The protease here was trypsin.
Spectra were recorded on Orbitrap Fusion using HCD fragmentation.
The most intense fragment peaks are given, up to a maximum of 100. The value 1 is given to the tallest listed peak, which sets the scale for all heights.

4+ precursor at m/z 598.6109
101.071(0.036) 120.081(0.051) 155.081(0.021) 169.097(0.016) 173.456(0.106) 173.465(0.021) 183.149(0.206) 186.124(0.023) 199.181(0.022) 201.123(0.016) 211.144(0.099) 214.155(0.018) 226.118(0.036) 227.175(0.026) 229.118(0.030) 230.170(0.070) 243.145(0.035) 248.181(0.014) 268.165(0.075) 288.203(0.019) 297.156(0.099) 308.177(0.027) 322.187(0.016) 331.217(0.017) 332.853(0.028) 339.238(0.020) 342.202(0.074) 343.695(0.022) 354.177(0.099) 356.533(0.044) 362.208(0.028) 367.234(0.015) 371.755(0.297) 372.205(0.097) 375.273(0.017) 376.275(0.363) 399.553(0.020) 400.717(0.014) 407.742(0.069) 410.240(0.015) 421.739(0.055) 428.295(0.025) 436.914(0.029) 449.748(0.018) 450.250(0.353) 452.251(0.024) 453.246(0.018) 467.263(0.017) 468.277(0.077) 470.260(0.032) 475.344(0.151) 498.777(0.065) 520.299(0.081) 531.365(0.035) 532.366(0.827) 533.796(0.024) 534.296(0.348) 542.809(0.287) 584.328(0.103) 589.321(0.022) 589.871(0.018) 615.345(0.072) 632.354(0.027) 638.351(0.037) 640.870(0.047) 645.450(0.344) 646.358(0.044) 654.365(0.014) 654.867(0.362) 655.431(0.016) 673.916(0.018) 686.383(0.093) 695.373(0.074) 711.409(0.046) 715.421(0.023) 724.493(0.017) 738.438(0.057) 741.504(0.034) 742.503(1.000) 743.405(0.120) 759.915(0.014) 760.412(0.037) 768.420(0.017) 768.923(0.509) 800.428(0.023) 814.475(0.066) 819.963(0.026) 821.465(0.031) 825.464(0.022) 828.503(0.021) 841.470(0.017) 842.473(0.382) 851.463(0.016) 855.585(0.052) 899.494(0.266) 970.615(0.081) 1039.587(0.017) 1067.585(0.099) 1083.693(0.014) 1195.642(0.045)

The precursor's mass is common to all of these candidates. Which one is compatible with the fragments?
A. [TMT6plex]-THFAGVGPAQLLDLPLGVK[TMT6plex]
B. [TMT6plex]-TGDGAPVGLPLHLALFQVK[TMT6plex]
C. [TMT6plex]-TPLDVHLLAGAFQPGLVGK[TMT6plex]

[TMT6plex]-THFAGVGPAQLLDLPLGVK[TMT6plex], option A.

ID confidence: 99%
Fragment matches: 101.071 (Imm-Q), 120.081 (Imm-F), 155.081 (GP internal), 169.097 (PA internal), 183.149 (LP-CO internal), 199.181 (LL-CO internal), 201.123 (LD-CO internal), 211.144 (LP internal), 226.118 (GPA internal), 227.175 (LL internal), 229.118 (LD internal), 230.170 (intact tag), 268.165 (PLG internal), 297.156 (PAQ internal), 308.177 (b3(2+)), 331.217 (b1), 342.202 (LLD internal), 343.695 (b4(2+)), 354.177 (GPAQ internal), 367.234 (PLGV internal), 371.755 (y5(2+)), 372.205 (b5(2+)), 376.275 (y1), 410.240 (PAQL internal), 421.739 (b6(2+)), 428.295 (y6(2+)), 450.250 (b7(2+)), 468.277 (b2), 470.260 (QLLD internal), 475.344 (y2), 498.777 (b8(2+)), 532.366 (y3), 534.296 (b9(2+)), 589.321 (b10-H2O(2+)), 615.345 (b3), 638.351 (PAQLLD internal), 645.450 (y4), 646.358 (b11-NH3(2+)), 654.867 (b11(2+)), 686.383 (b4), 711.409 (b12(2+)), 742.503 (y5), 743.405 (b5), 759.915 (b13-H2O(2+)), 760.412 (b13-NH3(2+)), 768.923 (b13(2+)), 814.475 (a6), 825.464 (b14(2+)), 842.473 (b6), 855.585 (y6), 899.494 (b7), 970.615 (y7), 1039.587 (a9), 1067.585 (b9), 1083.693 (y8), 1195.642 (b10)